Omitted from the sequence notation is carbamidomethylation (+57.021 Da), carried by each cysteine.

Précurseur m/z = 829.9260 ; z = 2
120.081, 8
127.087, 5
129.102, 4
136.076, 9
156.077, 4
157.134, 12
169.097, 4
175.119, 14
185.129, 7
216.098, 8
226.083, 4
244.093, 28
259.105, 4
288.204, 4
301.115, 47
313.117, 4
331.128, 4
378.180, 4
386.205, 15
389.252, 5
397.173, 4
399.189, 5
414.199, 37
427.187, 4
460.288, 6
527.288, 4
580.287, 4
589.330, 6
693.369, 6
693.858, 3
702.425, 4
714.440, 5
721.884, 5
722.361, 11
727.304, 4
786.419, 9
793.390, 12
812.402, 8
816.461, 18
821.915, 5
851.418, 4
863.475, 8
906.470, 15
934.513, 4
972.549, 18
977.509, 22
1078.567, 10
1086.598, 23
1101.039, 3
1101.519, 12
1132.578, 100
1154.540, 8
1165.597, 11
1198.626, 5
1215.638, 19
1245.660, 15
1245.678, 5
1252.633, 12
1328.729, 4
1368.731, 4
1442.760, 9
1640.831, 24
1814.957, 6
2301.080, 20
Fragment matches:
175.12: y1
216.10: b2
288.20: y2
301.12: internal ENG
313.12: b3-H2O
331.13: b3
389.25: y3
414.20: internal LENG
427.19: b4-NH3
460.29: y4
589.33: y5
702.43: y6
727.30: b7-NH3
816.46: y7
972.55: y9
1086.60: y10
1198.63: y11-NH3
1215.64: y11
1328.73: y12
Top candidate: QSDLENGVNLEATIR
Estimated probability: 0.90
Modified residues: none; Molecular formula: C68H115N21O27; Calculated monoisotopic mass: 1657.8271 Da; Mass error: +6.2 ppm; Bonds covered: 12 of 14; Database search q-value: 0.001; Neutral mass: 1657.837 Da

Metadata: Sample organism: Enterobacter cloacae. Peptides were produced with trypsin as the protease. MS/MS acquired on Q Exactive Plus. Peaks come from MaxQuant's processed lists, in which most multiply charged fragments are given as 1+.